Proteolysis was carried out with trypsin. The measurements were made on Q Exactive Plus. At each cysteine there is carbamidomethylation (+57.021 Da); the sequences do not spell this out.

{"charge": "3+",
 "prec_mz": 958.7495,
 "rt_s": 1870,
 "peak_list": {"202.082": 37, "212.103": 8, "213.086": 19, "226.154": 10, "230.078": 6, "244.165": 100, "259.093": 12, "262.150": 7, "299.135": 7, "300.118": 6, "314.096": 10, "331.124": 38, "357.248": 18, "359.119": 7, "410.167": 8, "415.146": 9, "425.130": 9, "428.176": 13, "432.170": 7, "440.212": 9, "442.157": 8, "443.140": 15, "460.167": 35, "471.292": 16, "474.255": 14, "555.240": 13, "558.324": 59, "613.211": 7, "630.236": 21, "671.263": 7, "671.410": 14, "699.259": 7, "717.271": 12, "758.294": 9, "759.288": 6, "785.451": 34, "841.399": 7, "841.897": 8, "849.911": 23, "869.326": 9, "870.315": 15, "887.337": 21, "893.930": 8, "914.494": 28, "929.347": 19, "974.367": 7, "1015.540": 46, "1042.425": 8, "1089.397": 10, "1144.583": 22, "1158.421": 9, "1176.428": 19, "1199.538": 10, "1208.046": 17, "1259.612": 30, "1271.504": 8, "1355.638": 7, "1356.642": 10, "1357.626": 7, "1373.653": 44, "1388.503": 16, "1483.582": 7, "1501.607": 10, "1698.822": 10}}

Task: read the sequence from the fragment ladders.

For precursor m/z 958.7495 and charge 3+: neutral mass 2873.227 Da.

With water plus a proton (19.018) as the starting point, the y ladder from the C-terminus reads:
y2 244.165: +225.147 = a gap consistent with K + P
y3 357.248: +113.083 = L/I
y4 471.292: +114.044 = N
y5 558.324: +87.032 = S
y6 671.410: +113.086 = L/I
y7 785.451: +114.041 = N
y8 914.494: +129.043 = E
y9 1015.540: +101.046 = T
y10 1144.583: +129.043 = E
y11 1259.612: +115.029 = D
y12 1373.653: +114.041 = N
y ion 1698.822: +325.169 = a stretch of undetermined residues
Intact peptide (MH+) less the final y ion: 1175.41 = a stretch of undetermined residues

Beginning at a proton (1.007), read the b ions from the N-terminus:
b2 202.082: +201.075 = a gap consistent with N + S
b3 331.124: +129.042 = E
b4 460.167: +129.043 = E
b6 671.263: +211.096 = a gap consistent with N + P
b7 758.294: +87.031 = S
b8 887.337: +129.043 = E
b9 974.367: +87.030 = S
b10 1089.397: +115.030 = D
b11 1176.428: +87.031 = S
b13 1388.503: +212.075 = a gap consistent with D + P

Between the cleavages of b 1388.503 and y 1373.653, by the precursor mass: 113.09 = L/I

These steps get as far as (201.075 Da)EE(211.096 Da)SESDS(212.075 Da)LNDETENLSNL(225.147 Da), leaving the gaps open. L stands for leucine or isoleucine, which have the same mass.

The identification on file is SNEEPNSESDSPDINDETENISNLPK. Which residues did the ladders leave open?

Gap 201.075 -> SN (201.075)
Gap 211.096 -> PN (211.096)
Gap 212.075 -> PD (212.080)
Gap 225.147 -> PK (225.148)
Calculated mass 2873.232 Da; observed 2873.227 Da.

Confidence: confident, 99%
Interpreted peaks: b2 202.08, PN internal 212.10, PD internal 213.09, y2-18 226.15, ND internal 230.08, y2 244.17, EE internal 259.09, PNS internal 299.14, DSP internal 300.12, b3-17 314.10, b3 331.12, y3 357.25, NDE internal 359.12, DSPD internal 415.15, EPNS internal 428.18, a4 432.17, PDIN internal 440.21, b4-18 442.16, b4-17 443.14, b4 460.17, y4 471.29, PDIND internal 555.24, y5 558.32, PNSESD internal 630.24, b6 671.26, y6 671.41, b7 758.29, y7 785.45, y15-17^2+ 841.40, y15-17^2+ iso1 841.90, y15^2+ 849.91, b8-18 869.33, b8-17 870.32, b8 887.34, y8 914.49, b9 974.37, y9 1015.54, b10 1089.40, y10 1144.58, b11-18 1158.42, b11 1176.43, y22-17^2+ 1199.54, y22^2+ 1208.05, y11 1259.61, y12-18 1355.64, y12-18 iso1 1356.64, y12 1373.65, b13 1388.50, b14-18 1483.58, y15 1698.82